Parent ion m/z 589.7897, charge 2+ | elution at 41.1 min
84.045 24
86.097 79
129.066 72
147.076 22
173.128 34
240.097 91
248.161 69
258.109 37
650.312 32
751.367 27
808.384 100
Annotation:
248.161	y2
650.312	y6
751.367	y7
808.384	y8
258.109	b2
240.097	b2-H2O
84.045	E-H2O immonium
86.097	L/I immonium
Likeliest peptide: EQLGTGMVDTK (firm)
Elemental formula: C48H83N13O19S | Theoretical neutral mass: 1177.5649 Da | Precursor mass error: -0.0 ppm | Cleavages seen: 5 of 10 | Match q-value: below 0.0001 | Observed mass: 1177.565 Da

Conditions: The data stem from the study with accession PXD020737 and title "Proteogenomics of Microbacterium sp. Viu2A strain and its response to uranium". This one is from Microbacterium sp. Digestion of the proteins employed trypsin. Instrument used: Q Exactive HF.